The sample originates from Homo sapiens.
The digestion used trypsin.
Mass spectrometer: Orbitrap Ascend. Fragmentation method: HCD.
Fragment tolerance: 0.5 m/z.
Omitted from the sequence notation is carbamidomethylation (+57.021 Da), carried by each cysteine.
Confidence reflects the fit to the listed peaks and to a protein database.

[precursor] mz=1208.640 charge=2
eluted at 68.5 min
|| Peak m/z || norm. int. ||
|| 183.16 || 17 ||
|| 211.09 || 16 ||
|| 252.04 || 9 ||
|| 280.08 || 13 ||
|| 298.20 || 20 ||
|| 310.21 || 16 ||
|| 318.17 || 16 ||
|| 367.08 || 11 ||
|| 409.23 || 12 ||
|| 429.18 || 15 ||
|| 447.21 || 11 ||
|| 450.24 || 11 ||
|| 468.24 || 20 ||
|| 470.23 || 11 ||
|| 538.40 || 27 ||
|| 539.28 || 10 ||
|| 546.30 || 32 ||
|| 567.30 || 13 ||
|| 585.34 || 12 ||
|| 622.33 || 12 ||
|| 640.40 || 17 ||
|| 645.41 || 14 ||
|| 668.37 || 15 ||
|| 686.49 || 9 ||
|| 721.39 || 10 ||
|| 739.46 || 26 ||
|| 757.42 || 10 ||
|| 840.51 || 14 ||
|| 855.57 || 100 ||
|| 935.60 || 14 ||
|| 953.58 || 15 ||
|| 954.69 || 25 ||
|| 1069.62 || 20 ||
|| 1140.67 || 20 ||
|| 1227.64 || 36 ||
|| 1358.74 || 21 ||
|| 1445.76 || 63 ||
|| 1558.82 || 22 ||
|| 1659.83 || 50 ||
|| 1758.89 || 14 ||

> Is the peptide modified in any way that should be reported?
Yes. The peptide carries the following: a heavy SILAC label on K23.

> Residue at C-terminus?
Residue: lysine (K).

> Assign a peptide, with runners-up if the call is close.
ATPLSSTVTLSMSADVPLVVEYK[Label:13C(6)15N(2)]
Match probability: 0.99

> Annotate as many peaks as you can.
252.04	b3-H2O
318.17	y2
429.18	y3-H2O
447.21	y3
470.23	b5
546.30	y4
640.40	b7-H2O
645.41	y5
739.46	b8-H2O
757.42	b8
840.51	b9-H2O
855.57	y7
953.58	b10-H2O
954.69	y8
1069.62	y9
1140.67	y10
1227.64	y11
1358.74	y12
1445.76	y13
1558.82	y14
1659.83	y15
1758.89	y16

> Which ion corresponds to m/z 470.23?
That peak, m/z 470.23, is b5: the first 5 residues (ATPLS), charge 1+.

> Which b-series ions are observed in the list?
b5 and b8.

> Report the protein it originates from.
Proliferating cell nuclear antigen (PCNA, P12004), residues 218 to 240.

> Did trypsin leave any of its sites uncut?
Missed cleavages: none.